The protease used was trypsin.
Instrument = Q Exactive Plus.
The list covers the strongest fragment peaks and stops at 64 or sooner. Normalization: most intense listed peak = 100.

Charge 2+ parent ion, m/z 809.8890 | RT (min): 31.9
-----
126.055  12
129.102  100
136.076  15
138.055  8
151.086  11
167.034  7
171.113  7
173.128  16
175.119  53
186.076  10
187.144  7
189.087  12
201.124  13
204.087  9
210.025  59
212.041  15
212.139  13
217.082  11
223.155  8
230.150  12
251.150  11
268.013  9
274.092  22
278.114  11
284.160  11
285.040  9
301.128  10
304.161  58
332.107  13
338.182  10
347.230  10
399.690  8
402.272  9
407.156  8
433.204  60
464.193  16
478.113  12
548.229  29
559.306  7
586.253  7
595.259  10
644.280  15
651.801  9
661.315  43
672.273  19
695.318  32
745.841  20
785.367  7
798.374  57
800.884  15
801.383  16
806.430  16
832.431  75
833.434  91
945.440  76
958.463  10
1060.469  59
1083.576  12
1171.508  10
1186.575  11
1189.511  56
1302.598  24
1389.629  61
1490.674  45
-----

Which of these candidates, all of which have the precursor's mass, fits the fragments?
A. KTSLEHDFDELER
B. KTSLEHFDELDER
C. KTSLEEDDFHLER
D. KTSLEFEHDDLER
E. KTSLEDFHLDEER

E fits best. Looking at matched b and y ions, we get 15 for A, 15 for B, 13 for C, 13 for D and 21 for E.

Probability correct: 99%
Ions assigned: 173.13 -> int. SL-CO; 175.12 -> y1; 189.09 -> int. TS; 201.12 -> int. SL; 212.14 -> b2-H2O; 223.16 -> int. HL-CO; 230.15 -> b2; 251.15 -> int. HL; 304.16 -> y2; 399.69 -> y6++; 433.20 -> y3; 548.23 -> y4; 559.31 -> b5; 586.25 -> y9-H2O++; 595.26 -> y9++; 651.80 -> y10++; 661.32 -> y5; 695.32 -> y11++; 745.84 -> y12++; 798.37 -> y6; 800.88 -> prec-H2O++; 801.38 -> prec-NH3++; 945.44 -> y7; 958.46 -> b8; 1060.47 -> y8; 1171.51 -> y9-H2O; 1186.58 -> b10; 1189.51 -> y9; 1302.60 -> y10; 1389.63 -> y11; 1490.67 -> y12